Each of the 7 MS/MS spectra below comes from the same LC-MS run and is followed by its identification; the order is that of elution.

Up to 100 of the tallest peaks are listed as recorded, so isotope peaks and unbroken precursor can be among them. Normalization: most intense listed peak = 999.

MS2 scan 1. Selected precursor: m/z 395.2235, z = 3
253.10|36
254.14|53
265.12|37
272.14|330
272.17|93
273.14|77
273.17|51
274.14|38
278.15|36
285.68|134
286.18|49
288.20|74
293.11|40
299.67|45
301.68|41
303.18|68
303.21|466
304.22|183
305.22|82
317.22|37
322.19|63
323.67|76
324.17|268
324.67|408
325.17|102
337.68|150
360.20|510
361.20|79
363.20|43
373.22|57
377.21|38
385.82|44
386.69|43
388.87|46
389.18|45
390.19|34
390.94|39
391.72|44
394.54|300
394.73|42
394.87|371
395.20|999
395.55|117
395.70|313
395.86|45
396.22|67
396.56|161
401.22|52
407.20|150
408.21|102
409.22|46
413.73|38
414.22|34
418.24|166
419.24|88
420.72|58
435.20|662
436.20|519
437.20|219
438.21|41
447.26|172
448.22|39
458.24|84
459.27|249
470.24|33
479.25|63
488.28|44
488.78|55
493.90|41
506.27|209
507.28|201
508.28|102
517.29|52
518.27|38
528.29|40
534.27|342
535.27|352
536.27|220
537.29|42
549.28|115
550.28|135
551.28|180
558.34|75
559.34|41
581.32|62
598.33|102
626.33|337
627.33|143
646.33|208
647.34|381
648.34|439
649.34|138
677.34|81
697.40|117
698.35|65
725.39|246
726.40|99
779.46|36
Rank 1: ARETPAVVGAGR - very high
Formula: C49H86N18O16; Precursor error: +1.5 ppm; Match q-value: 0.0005; Measured neutral mass: 1182.649 Da
Ions assigned: b5++ (278.15), y3+ (303.18), y4+ (360.20), b7++ (363.20), b4+ (458.24), y5+ (459.27), y10-NH3++ (470.24), y6+ (558.34), y6+ isotope (559.34), a6+ (598.33), b6+ (626.33), b6+ isotope (627.33), a7+ (697.40), b7+ (725.39), b7+ isotope (726.40)
Likely co-fragmented peptide: RDYVPMDKR, 3+, precursor 393.87. Ions: b2+ (272.14), y2+ (303.21), y3+ (418.24), b3+ (435.20), b4+ (534.27), y4+ (549.28), y5+ (646.33)

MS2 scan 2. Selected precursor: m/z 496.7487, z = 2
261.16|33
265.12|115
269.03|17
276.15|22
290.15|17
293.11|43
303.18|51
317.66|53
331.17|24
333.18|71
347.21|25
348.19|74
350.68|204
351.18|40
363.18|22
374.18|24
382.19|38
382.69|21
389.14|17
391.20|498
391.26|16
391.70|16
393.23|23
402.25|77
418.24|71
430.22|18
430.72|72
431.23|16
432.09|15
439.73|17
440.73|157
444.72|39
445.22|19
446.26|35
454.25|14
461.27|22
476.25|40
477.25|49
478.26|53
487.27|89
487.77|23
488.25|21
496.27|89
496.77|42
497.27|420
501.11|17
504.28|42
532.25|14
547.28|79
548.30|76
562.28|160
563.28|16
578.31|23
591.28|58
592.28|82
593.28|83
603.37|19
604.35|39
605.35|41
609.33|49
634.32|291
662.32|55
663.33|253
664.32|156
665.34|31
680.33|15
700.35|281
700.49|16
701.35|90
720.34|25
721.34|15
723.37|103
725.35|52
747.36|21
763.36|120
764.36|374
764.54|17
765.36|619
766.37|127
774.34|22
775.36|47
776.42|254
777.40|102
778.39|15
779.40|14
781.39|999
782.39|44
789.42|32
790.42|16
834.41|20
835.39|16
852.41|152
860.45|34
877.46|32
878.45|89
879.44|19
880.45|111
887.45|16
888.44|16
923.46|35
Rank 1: SELDSISNK - high
Formula: C40H69N11O18; Precursor error: +0.6 ppm; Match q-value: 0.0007; Measured neutral mass: 991.483 Da
Ions assigned: y2+ (261.16), y3+ (348.19), y8-NH3++ (444.72), y8-NH3++ isotope (445.22), y4+ (461.27), y5+ (548.30), y6+ (663.33), y7+ (776.42), y8-H2O+ (887.45), y8-NH3+ (888.44)

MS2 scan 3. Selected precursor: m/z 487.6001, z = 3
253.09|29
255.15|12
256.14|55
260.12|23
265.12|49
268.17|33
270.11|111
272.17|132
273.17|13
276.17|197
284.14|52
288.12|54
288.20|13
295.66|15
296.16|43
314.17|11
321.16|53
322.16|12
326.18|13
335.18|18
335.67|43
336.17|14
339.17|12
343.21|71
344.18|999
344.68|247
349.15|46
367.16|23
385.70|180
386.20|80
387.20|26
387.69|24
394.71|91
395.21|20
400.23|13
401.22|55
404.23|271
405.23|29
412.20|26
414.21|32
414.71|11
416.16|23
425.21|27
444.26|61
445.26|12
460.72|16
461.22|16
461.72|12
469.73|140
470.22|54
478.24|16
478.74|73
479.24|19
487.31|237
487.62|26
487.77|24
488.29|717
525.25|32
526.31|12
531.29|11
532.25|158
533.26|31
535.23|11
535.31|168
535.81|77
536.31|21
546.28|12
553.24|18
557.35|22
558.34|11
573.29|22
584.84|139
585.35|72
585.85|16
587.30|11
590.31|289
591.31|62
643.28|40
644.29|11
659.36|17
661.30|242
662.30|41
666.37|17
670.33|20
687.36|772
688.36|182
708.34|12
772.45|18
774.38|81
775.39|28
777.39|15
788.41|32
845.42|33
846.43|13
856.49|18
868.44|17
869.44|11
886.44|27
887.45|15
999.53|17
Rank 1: EYVGRPTTLTPAR - high
Formula: C64H105N19O20; Precursor error: +0.1 ppm; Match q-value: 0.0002; Measured neutral mass: 1459.778 Da
Ions assigned: a2+ (265.12), y3-NH3+ (326.18), y3+ (343.21), y4+ (444.26), y4+ isotope (445.26), y10-H2O++ (526.31), y10++ (535.31), y10++ isotope (535.81), y10++ 2nd isotope (536.31), y5+ (557.35), y11++ (584.84), y11++ isotope (585.35), y11++ 2nd isotope (585.85), b5-H2O+ (587.30), y12++ (666.37), y8+ (856.49), b8-H2O+ (886.44), b9-H2O+ (999.53)

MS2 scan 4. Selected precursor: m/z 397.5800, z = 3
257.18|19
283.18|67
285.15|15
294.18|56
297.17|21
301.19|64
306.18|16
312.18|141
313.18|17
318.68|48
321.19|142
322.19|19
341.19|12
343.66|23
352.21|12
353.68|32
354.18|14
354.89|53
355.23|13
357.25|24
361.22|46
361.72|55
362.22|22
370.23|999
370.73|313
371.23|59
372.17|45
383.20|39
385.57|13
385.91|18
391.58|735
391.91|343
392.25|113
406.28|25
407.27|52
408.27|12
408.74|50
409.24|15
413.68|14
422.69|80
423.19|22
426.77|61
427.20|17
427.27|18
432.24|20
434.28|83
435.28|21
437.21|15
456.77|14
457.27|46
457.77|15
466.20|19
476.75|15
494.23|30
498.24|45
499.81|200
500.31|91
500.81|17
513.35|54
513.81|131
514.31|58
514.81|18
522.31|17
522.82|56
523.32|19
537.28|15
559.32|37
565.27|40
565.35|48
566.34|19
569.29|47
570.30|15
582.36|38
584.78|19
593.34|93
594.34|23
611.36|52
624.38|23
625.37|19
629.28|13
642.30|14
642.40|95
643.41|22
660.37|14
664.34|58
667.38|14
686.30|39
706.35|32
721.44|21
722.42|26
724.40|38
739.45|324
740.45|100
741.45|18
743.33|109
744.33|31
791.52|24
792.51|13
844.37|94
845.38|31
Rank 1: QPLIPERPIK - very high
Formula: C55H95N15O14; Precursor error: -0.1 ppm; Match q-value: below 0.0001; Measured neutral mass: 1189.718 Da
Ions assigned: y4++ (257.18), b3-H2O+ (321.19), y9+++ (354.89), y9+++ isotope (355.23), y3+ (357.25), y6-H2O++ (361.22), y6-NH3++ (361.72), y6-NH3++ isotope (362.22), y6++ (370.23), y6++ isotope (370.73), y6++ 2nd isotope (371.23), int(PER) (383.20), parent-H2O+++ (391.58), parent-H2O+++ isotope (391.91), parent-H2O+++ 2nd isotope (392.25), b7-H2O++ (408.74), b7-H2O++ isotope (409.24), y7++ (426.77), y7++ isotope (427.27), b4-H2O+ (434.28), b4-H2O+ isotope (435.28), b8-H2O++ (457.27), b8-H2O++ isotope (457.77), y4+ (513.35), b9-H2O++ (513.81), b9-H2O++ isotope (514.31), b9-H2O++ 2nd isotope (514.81), b9++ (522.82), b9++ isotope (523.32), int(PERPI) (593.34), int(PERPI) isotope (594.34), y5-H2O+ (624.38), y5-NH3+ (625.37), y5+ (642.40), y5+ isotope (643.41), b6-H2O+ (660.37), y6-H2O+ (721.44), y6-NH3+ (722.42), y6+ (739.45), y6+ isotope (740.45), y6+ 2nd isotope (741.45)
Likely co-fragmented peptide: FSITGGMADHR, 3+, precursor 397.86. Ions: y2+ (312.18), y3+ (427.20), y4+ (498.24), y6+ (686.30), y7+ (743.33), y8+ (844.37)

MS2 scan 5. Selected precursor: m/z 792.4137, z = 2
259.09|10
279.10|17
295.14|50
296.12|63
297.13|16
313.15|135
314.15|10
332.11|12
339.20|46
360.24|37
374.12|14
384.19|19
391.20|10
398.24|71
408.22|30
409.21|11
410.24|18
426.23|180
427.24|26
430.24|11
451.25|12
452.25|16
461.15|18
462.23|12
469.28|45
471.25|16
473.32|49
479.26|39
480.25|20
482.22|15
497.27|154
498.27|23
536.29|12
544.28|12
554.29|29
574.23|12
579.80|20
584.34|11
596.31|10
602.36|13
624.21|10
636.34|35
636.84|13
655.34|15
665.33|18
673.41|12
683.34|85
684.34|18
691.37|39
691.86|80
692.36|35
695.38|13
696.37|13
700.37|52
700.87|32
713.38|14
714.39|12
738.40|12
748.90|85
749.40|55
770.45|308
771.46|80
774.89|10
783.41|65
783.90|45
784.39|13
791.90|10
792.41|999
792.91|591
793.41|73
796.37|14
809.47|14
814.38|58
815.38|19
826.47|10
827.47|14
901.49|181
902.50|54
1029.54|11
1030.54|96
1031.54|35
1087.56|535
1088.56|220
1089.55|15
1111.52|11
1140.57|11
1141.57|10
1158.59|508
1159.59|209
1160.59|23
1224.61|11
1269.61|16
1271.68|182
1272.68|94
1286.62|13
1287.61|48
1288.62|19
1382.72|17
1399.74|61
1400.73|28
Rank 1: SPQLAGEMPAELKGR - very high
Formula: C67H114N20O22S; Precursor error: -0.6 ppm; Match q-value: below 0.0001; Measured neutral mass: 1582.813 Da
Ions assigned: b3-H2O+ (295.14), b3-NH3+ (296.12), b3-NH3+ isotope (297.13), b3+ (313.15), b3+ isotope (314.15), int(PQL) (339.20), y3+ (360.24), a4+ (398.24), b4-H2O+ (408.22), b4-NH3+ (409.21), int(PQLA) (410.24), b4+ (426.23), b4+ isotope (427.24), y8++ (451.25), a5+ (469.28), y4+ (473.32), b5-H2O+ (479.26), b5-NH3+ (480.25), b5+ (497.27), b5+ isotope (498.27), b6-H2O+ (536.29), y10++ (544.28), b6+ (554.29), y11++ (579.80), int(PQLAGE) (596.31), y5+ (602.36), y12++ (636.34), y12++ isotope (636.84), a7+ (655.34), b7-H2O+ (665.33), b7+ (683.34), b7+ isotope (684.34), y13-H2O++ (691.37), y13-NH3++ (691.86), y13-NH3++ isotope (692.36), y13++ (700.37), y13++ isotope (700.87), y14++ (748.90), y14++ isotope (749.40), y7+ (770.45), y7+ isotope (771.46), parent-H2O++ (783.41), parent-H2O++ isotope (783.90), parent++ (792.41), parent++ isotope (792.91), parent++ 2nd isotope (793.41), b8-H2O+ (796.37), b8+ (814.38), b8+ isotope (815.38), y8+ (901.49), y8+ isotope (902.50), y9+ (1030.54), y9+ isotope (1031.54), y10+ (1087.56), y10+ isotope (1088.56), b11+ (1111.52), y11-H2O+ (1140.57), y11-H2O+ isotope (1141.57), y11+ (1158.59), y11+ isotope (1159.59), y11+ 2nd isotope (1160.59), y12+ (1271.68), y12+ isotope (1272.68), y13-NH3+ (1382.72), y13+ (1399.74)

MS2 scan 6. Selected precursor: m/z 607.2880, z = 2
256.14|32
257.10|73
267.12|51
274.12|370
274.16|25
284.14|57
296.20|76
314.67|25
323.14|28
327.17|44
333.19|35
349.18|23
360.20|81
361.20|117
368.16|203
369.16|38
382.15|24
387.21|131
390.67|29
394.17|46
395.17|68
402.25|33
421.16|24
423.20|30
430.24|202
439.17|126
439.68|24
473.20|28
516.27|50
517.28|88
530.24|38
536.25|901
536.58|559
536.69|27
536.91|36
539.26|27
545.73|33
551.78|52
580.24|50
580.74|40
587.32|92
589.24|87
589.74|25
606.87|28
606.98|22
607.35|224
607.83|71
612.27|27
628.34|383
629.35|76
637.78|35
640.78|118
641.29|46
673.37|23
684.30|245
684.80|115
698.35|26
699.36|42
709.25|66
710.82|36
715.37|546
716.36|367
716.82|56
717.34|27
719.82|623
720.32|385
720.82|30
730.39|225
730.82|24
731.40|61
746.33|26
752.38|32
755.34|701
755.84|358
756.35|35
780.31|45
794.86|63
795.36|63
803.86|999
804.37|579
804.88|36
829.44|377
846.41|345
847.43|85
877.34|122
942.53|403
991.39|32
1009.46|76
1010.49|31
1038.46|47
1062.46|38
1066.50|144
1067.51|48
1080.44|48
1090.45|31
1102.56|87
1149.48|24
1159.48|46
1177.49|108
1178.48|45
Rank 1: FGYMSPEQVR - very high
Formula: C54H80N14O16S; Precursor error: +1.4 ppm; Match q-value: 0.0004; Measured neutral mass: 1212.561 Da
Ions assigned: y5++ (314.67), y6-H2O++ (349.18), b3+ (368.16), b3+ isotope (369.16), y3+ (402.25), y5+ (628.34), y5+ isotope (629.35), y6+ (715.37), y7+ (846.41), y9+ (1066.50), y9+ isotope (1067.51)

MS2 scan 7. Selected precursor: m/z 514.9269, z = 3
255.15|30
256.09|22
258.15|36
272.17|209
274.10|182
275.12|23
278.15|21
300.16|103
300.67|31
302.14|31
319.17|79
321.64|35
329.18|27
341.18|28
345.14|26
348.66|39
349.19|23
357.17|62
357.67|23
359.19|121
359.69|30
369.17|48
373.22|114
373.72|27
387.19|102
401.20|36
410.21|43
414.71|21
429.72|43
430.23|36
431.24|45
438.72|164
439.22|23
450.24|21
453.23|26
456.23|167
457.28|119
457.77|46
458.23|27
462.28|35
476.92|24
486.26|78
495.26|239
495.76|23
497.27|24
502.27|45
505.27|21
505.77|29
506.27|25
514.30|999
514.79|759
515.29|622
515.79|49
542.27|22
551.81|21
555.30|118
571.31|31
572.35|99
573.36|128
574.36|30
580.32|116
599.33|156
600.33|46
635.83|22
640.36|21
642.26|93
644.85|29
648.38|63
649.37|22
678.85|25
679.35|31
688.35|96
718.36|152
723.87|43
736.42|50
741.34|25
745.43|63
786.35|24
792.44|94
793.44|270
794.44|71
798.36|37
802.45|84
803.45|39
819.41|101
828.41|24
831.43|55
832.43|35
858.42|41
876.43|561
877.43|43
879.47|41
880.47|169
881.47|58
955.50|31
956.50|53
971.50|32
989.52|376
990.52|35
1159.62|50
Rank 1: FGHGQDVGPSVLMAK - high
Formula: C68H107N19O20S; Precursor error: -4.6 ppm; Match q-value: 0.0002; Measured neutral mass: 1541.759 Da
Ions assigned: b6++ (321.64), y3+ (349.19), y7++ (373.22), y7++ isotope (373.72), y4+ (462.28), b6+ (642.26), y6+ (648.38), b7+ (741.34), y7+ (745.43), b8+ (798.36), y8+ (802.45), y8+ isotope (803.45)

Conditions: The sample material stems from Myxococcus xanthus DK 1622. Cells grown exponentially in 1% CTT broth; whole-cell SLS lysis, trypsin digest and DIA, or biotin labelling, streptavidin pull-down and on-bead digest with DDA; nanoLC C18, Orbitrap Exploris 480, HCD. Recorded for this sample: strain: DK1622 background; material: cells. Enzymatic digestion was performed using trypsin. Peptides were fragmented with HCD and the spectra were recorded on Orbitrap Exploris 480.